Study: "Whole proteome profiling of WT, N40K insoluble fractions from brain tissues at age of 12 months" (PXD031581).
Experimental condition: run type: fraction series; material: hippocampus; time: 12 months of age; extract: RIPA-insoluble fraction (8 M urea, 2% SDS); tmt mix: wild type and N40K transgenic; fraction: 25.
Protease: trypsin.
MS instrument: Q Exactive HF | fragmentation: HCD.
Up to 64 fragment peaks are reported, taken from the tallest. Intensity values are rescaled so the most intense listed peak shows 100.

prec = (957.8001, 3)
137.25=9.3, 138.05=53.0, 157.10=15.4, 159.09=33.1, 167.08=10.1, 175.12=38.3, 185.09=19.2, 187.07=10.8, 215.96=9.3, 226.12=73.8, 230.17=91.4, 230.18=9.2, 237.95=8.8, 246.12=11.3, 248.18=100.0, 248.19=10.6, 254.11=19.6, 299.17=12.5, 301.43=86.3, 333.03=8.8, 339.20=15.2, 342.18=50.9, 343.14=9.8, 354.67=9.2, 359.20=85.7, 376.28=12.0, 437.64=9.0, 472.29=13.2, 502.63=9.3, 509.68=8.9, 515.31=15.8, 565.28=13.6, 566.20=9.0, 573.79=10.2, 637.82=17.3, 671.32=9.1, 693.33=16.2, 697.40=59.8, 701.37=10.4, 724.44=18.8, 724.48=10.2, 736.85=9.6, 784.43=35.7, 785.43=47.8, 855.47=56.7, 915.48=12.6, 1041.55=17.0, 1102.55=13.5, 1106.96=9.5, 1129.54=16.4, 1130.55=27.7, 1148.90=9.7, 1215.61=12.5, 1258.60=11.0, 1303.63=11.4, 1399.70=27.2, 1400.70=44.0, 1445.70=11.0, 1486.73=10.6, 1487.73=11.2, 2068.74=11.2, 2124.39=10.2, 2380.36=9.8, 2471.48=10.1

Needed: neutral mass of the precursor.
Applying (m/z − 1.00728) × 3 yields 2870.378 Da.

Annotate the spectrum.
ion	m/z
y1	175.12
y3	359.20
y4	472.29
y6	697.40
y7	784.43
y8	855.47
y9	1041.55
y11	1215.61
y13	1399.70
y14	1486.73
b2	515.31
b4	701.37
b9	1129.54
b9++	565.28
b11++	693.33
b12++	736.85
y3-NH3	342.18
int(PQI)	339.20
imm(W)	159.09
intact tag	230.17
y13 isotope	1400.70
y14 isotope	1487.73

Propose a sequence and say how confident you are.
(+229.16)-ERGEGGQGEQQSPSSSWASPQIPSR [firm]

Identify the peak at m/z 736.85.
At m/z 736.85 the ion is b12++, which denotes the first 12 residues (ERGEGGQGEQQS), charge 2+.

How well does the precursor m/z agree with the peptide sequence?
The deviation from the calculated m/z of 957.7988 is +1.3 ppm.